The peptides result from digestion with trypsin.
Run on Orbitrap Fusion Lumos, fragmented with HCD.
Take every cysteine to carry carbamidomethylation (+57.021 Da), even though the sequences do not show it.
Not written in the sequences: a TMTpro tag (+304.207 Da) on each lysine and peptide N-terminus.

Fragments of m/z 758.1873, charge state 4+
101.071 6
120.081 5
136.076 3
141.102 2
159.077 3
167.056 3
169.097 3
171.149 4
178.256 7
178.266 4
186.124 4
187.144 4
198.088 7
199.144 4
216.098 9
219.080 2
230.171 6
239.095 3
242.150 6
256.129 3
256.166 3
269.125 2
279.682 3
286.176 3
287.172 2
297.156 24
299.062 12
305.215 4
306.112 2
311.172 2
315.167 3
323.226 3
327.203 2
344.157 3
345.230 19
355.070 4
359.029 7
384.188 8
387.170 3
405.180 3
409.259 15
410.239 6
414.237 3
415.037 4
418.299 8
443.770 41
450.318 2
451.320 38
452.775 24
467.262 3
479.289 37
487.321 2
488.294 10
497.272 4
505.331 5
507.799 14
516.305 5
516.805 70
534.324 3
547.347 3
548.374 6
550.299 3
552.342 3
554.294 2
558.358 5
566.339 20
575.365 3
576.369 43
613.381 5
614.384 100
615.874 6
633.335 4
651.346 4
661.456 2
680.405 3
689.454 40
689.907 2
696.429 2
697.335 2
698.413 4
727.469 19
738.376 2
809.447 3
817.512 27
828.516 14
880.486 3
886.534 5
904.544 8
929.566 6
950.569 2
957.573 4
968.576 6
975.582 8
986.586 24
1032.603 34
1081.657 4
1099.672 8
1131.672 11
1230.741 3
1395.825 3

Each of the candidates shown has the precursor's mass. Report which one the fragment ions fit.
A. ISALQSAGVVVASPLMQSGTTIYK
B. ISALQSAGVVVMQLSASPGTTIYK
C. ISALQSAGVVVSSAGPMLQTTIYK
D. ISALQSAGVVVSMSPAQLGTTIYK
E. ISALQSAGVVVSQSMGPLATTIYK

Option: D; peptide: ISALQSAGVVVSMSPAQLGTTIYK. Ion types: b and y; matched: 16 for A, 16 for B, 15 for C, 19 for D and 15 for E.

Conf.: 99%
Matched peaks:
imm. Q 101.071
imm. Y 136.076
internal PA-CO 141.102
internal SA 159.077
internal PA 169.097
internal VV-CO 171.149
internal QS-H2O 198.088
internal VV 199.144
internal QS 216.098
internal SM 219.080
internal LQ 242.150
internal SPA 256.129
internal GVV 256.166
internal VVS 286.176
internal PAQ 297.156
cleaved tag 305.215
internal SMS 306.112
internal SAGV 315.167
internal AGVV 327.203
internal QSAG 344.157
internal SPAQ 384.188
internal MSPA 387.170
internal VSMS 405.180
internal PAQL 410.239
b1+ 418.299
y1+ 451.320
internal PAQLG 467.262
b2-H2O+ 487.321
b2+ 505.331
a3+ 548.374
b3-H2O+ 558.358
b3+ 576.369
y2+ 614.384
a4+ 661.456
b4+ 689.454
y10-NH3++ 689.907
y10++ 698.413
y3+ 727.469
b5+ 817.512
y4+ 828.516
b6-H2O+ 886.534
b6+ 904.544
y5+ 929.566
b7-H2O+ 957.573
y6-H2O+ 968.576
b7+ 975.582
y6+ 986.586
b8+ 1032.603
y7-H2O+ 1081.657
y7+ 1099.672
b9+ 1131.672
b10+ 1230.741
y10+ 1395.825